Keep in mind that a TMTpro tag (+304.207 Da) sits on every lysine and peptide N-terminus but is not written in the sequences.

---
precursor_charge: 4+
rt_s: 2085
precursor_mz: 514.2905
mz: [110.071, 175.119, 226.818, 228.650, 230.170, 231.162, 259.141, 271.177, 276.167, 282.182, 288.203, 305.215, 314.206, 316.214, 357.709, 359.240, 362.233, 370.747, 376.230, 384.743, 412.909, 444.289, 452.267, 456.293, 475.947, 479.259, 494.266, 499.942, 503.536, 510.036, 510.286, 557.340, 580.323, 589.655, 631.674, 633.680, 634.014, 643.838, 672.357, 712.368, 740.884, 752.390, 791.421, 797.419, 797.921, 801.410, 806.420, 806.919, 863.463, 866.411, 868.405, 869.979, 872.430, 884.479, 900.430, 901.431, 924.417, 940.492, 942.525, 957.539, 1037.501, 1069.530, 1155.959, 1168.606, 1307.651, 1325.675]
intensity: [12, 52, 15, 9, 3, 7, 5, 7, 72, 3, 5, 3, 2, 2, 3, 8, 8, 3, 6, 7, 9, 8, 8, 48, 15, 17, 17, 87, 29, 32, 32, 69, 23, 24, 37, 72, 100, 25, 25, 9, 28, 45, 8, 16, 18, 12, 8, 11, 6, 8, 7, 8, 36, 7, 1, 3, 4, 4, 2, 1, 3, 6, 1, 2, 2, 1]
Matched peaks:
175.119,y(1)
288.203,y(2)
359.240,y(3)
456.293,y(4)
228.650,y(4)²⁺
557.340,y(5)
801.410,y(7)
479.259,y(8)²⁺
643.838,y(11)²⁺
712.368,y(12)²⁺
740.884,y(13)²⁺
797.419,y(14)²⁺
231.162,b(1)²⁺
316.214,b(3)²⁺
384.743,b(4)²⁺
499.942,b(10)³⁺
589.655,b(13)³⁺
271.177,y(2)-NH3
940.492,y(8)-NH3
1069.530,y(9)-NH3
1168.606,y(10)-NH3
376.230,b(4)-NH3²⁺
791.421,b(11)-NH3²⁺
510.036,precursor-NH3⁴⁺
282.182,PAI internal
110.071,imm(H)
305.215,tag ion
510.286,precursor-NH3⁴⁺ M+1
797.921,y(14)²⁺ M+1
First choice: RIGHTVEREDTPAIR
Confidence in the match: 0.99
Not ruled out: none
Modified residues: only the fixed ones
Calculated monoisotopic mass: 2053.1353 Da
Explained intensity: 48%
Cleavages seen: 11 of 14
Measured neutral mass: 2053.133 Da
Order not fixed by the main ion series: T5-E7, E9-D10

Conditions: The digestion used trypsin. Spectra from Orbitrap Fusion Lumos.